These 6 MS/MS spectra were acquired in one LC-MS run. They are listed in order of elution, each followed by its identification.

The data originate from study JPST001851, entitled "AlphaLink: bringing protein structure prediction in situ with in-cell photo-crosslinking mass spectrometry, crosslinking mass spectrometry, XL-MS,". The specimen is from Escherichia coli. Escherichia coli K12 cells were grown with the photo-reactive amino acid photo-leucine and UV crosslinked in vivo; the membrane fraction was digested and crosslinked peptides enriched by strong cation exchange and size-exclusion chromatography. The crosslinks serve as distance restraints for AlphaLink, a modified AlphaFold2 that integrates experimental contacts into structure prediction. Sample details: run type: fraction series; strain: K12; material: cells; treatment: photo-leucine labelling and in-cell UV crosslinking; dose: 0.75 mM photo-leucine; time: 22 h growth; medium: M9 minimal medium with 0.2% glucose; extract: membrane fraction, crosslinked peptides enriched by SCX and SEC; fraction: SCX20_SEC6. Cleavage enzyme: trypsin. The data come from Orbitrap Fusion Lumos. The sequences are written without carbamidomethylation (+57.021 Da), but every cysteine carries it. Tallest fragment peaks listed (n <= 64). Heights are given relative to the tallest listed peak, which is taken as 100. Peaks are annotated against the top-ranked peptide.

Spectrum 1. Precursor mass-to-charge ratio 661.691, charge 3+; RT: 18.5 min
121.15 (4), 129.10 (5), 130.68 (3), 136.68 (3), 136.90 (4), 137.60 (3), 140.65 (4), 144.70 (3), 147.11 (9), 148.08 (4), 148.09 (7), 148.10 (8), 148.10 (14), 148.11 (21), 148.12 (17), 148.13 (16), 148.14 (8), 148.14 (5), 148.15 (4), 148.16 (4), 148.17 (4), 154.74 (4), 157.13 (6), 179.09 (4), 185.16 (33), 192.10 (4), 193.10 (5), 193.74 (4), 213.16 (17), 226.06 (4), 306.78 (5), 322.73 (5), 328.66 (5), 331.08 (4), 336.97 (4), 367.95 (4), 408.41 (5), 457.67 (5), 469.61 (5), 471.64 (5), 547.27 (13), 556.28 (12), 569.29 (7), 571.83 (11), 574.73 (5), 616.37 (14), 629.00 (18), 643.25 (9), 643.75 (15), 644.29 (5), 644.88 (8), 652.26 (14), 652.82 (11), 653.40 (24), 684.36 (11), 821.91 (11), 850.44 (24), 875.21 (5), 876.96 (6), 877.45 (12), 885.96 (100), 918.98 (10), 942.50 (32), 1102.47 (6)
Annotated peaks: 129.10 [y1-H2O], 147.11 [y1], 185.16 [a2], 213.16 [b2], 571.83 [y10²⁺], 616.37 [y6], 684.36 [b12²⁺], 850.44 [y15²⁺], 876.96 [y16-H2O²⁺], 877.45 [y16-NH3²⁺], 885.96 [y16²⁺], 918.98 [b17²⁺], 942.50 [y17²⁺]
Rank 1: VLAEQNADVRRDPASLTK - high
Molecular formula: C83H143N27O29
Explained intensity: 43%
Backbone bonds with an ion: 6 of 17

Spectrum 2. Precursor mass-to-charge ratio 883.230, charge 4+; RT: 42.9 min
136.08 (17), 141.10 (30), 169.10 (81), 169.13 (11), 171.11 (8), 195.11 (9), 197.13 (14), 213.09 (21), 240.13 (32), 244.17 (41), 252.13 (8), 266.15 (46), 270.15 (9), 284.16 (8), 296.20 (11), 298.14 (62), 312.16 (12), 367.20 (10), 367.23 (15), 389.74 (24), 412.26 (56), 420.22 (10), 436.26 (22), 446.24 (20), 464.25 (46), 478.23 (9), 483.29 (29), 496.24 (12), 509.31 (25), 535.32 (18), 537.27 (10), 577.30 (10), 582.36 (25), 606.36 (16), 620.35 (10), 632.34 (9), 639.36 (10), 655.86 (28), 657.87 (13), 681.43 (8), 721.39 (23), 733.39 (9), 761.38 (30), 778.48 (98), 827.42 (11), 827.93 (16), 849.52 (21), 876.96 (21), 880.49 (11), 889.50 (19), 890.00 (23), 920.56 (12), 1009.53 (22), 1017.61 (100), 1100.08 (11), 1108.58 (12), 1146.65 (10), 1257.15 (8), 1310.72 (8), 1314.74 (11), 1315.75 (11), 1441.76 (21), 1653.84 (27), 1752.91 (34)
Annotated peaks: 141.10 [int PA-CO], 169.10 [int PA], 169.13 [int VP-CO], 171.11 [int VA], 195.11 [int PP], 197.13 [int VP], 213.09 [int PD], 240.13 [int PAA], 244.17 [y2], 252.13 [int APT-H2O], 266.15 [int PPA], 270.15 [int APT], 296.20 [int PVV], 298.14 [int PAE], 312.16 [int PDV], 367.20 [int PAPT], 367.23 [int APVV], 389.74 [y8²⁺], 412.26 [y4], 436.26 [int PAAPV], 464.25 [int PPAPT], 483.29 [y5], 496.24 [int PTPAE], 509.31 [y11²⁺], 535.32 [int PAAPVV], 537.27 [int PAEPAA], 577.30 [int PDVPPA], 582.36 [y6], 620.35 [b11²⁺], 639.36 [b5], 655.86 [b12²⁺], 657.87 [y14²⁺], 681.43 [y7], 721.39 [b13²⁺], 778.48 [y8], 827.42 [b15²⁺], 827.93 [b15²⁺ isotope], 849.52 [y9], 876.96 [b16²⁺], 880.49 [y19-H2O²⁺], 889.50 [y19²⁺], 890.00 [y19²⁺ isotope], 920.56 [y10], 1009.53 [b19²⁺], 1017.61 [y11], 1100.08 [b21-NH3²⁺], 1108.58 [b21²⁺], 1146.65 [y12], 1257.15 [b24²⁺], 1310.72 [b12], 1314.74 [y14], 1315.75 [y14 isotope], 1441.76 [b13], 1653.84 [b15], 1752.91 [b16]
Rank 1: KRPEQPALATFAMPDVPPAPTPAEPAAPVVAPAPK - very high
Molecular formula: C162H257N41O45S
Explained intensity: 91%
Backbone bonds with an ion: 18 of 34

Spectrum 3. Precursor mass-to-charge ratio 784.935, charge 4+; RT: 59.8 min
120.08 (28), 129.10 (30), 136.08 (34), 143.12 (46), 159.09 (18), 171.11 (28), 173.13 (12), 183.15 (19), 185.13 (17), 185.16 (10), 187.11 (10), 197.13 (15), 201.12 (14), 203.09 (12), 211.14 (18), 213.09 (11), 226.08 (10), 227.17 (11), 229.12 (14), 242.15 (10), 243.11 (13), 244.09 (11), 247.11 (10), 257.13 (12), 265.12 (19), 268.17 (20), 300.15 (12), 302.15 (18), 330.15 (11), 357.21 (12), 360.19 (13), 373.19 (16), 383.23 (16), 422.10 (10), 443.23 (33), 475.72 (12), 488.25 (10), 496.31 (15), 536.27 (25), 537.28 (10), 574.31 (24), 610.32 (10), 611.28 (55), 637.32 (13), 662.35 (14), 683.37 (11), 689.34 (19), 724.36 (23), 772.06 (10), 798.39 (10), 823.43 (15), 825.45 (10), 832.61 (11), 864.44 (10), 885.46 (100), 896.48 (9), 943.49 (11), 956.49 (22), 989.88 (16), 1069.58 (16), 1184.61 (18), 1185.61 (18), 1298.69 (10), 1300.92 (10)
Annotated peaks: 136.08 [imm. Y], 143.12 [a2], 171.11 [b2], 268.17 [int APV], 300.15 [int AID], 302.15 [b3], 357.21 [int IDK], 373.19 [b4], 443.23 [y7²⁺], 574.31 [y4], 689.34 [y5], 885.46 [y7], 956.49 [y8], 1069.58 [y9], 1184.61 [y10], 1185.61 [y10 isotope]
Rank 1: AVMALTALASDRIDKLVAIDIAPVDYHVR - high
Molecular formula: C140H234N38O41S
Explained intensity: 38%
Backbone bonds with an ion: 9 of 28

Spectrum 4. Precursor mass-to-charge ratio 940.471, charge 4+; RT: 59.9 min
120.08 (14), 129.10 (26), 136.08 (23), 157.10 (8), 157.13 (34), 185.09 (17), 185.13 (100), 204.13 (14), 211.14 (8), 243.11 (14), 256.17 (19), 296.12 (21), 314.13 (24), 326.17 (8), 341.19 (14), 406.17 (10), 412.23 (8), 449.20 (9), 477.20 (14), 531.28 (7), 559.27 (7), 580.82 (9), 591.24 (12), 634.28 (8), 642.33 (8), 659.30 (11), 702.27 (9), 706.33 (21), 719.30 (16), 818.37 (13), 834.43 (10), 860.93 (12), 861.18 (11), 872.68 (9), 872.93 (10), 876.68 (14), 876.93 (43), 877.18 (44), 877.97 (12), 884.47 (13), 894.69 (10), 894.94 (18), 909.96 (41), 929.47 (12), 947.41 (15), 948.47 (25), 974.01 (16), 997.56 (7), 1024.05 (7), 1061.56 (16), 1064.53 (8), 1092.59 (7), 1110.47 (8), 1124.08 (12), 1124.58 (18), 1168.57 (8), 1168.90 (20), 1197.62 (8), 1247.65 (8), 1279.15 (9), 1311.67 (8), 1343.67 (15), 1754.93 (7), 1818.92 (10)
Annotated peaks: 120.08 [imm. F], 129.10 [y1-H2O], 136.08 [imm. Y], 157.10 [int PS-CO], 157.13 [a2], 185.09 [int PS], 185.13 [b2], 204.13 [y2], 243.11 [int NQ], 256.17 [b3], 296.12 [int PSE-H2O], 314.13 [int PSE], 326.17 [int PDL], 341.19 [y3], 406.17 [int YNQ], 412.23 [y4], 477.20 [int PSEY], 531.28 [y9²⁺], 559.27 [y5], 580.82 [y10²⁺], 591.24 [int PSEYN], 642.33 [y6-CH4SO], 659.30 [int PDLFAD], 706.33 [y6], 719.30 [int PSEYNQ], 834.43 [y7], 876.68 [y30⁴⁺], 876.93 [y30⁴⁺ isotope], 877.18 [y30⁴⁺ 2nd isotope], 884.47 [y8-CH4SO], 909.96 [y16²⁺], 948.47 [y8], 974.01 [y17²⁺], 997.56 [y9-CH4SO], 1061.56 [y9], 1124.08 [y20²⁺], 1124.58 [y20²⁺ isotope], 1168.57 [y30³⁺], 1168.90 [y30³⁺ isotope], 1197.62 [y21²⁺], 1279.15 [y22²⁺], 1311.67 [y23-CH4SO²⁺], 1343.67 [y23²⁺], 1754.93 [y16-CH4SO], 1818.92 [y16]
Rank 1: LAAPSEYNQVEYFSNVKPDLFADVINKFM(ox)AHGK - very high
Molecular formula: C172H256N42O51S
Explained intensity: 81%
Backbone bonds with an ion: 17 of 32

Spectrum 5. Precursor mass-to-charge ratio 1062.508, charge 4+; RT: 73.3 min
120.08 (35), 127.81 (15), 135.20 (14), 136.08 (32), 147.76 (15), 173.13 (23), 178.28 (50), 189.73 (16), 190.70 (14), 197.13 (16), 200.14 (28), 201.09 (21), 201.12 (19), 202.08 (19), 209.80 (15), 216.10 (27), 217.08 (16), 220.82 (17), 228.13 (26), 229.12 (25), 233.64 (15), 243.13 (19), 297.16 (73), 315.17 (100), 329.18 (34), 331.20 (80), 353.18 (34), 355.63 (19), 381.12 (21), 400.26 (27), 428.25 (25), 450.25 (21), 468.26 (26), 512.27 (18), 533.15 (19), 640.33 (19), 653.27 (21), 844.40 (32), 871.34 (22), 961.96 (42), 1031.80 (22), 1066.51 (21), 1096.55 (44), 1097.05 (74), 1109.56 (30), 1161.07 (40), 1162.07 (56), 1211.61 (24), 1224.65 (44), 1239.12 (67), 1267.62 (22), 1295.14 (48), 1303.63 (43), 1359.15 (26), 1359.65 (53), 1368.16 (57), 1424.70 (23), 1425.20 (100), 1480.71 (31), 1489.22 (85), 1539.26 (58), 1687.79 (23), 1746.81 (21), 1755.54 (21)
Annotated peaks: 120.08 [imm. F], 136.08 [imm. Y], 173.13 [a2], 200.14 [int NL-CO], 201.12 [b2], 216.10 [int TN], 217.08 [int TD], 228.13 [int NL], 229.12 [int VE], 243.13 [int EI], 297.16 [b3-H2O], 315.17 [b3], 329.18 [int TNL], 331.20 [y3], 381.12 [int YGC], 400.26 [a4], 428.25 [b4], 450.25 [y4-H2O], 468.26 [y4], 512.27 [b5-NH3], 961.96 [y16²⁺], 1096.55 [y19²⁺], 1097.05 [y19²⁺ isotope], 1161.07 [y20²⁺], 1224.65 [y10], 1239.12 [y22²⁺], 1303.63 [y23²⁺], 1359.15 [y24-H2O²⁺], 1359.65 [y24-NH3²⁺], 1368.16 [y24²⁺], 1424.70 [y25²⁺], 1480.71 [y26-NH3²⁺], 1489.22 [y26²⁺]
Rank 1: VTNLTDYGCFVEIEEGVEGLVHVSEMDWTNKNIHPSK - high
Molecular formula: C186H284N48O62S2
Explained intensity: 61%
Backbone bonds with an ion: 14 of 36

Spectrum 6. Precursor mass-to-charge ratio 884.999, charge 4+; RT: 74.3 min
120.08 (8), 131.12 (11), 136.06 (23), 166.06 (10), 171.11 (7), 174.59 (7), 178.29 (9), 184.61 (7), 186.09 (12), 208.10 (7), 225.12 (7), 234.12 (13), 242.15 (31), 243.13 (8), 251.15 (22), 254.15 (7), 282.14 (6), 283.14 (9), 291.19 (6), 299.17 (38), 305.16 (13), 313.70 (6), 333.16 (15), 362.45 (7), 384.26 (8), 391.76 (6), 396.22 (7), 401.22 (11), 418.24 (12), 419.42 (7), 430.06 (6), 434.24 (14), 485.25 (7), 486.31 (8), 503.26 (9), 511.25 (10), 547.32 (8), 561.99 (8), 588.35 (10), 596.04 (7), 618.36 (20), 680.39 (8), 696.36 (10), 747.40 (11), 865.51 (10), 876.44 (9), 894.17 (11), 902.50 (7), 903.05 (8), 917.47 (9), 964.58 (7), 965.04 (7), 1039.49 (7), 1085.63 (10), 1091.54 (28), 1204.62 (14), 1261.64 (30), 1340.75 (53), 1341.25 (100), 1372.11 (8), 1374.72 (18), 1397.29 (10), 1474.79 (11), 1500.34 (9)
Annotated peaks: 120.08 [imm. F], 186.09 [int GAG], 225.12 [b2-NH3], 242.15 [b2], 282.14 [b3-NH3], 283.14 [int PAN], 299.17 [b3], 333.16 [int GAGF], 396.22 [int IPAN], 434.24 [y4], 511.25 [int PANLD], 547.32 [y5], 618.36 [y6], 747.40 [y7], 876.44 [y8], 894.17 [y25³⁺], 965.04 [y18²⁺], 1085.63 [y20²⁺], 1091.54 [y10], 1204.62 [y11], 1261.64 [y12], 1340.75 [y25²⁺], 1341.25 [y25²⁺ isotope], 1374.72 [y13], 1397.29 [y26²⁺]
Rank 1: IQGIGAGFIPANLDLKLVDKVIGITNEEAISTAR - high
Molecular formula: C158H266N42O49
Explained intensity: 58%
Backbone bonds with an ion: 15 of 33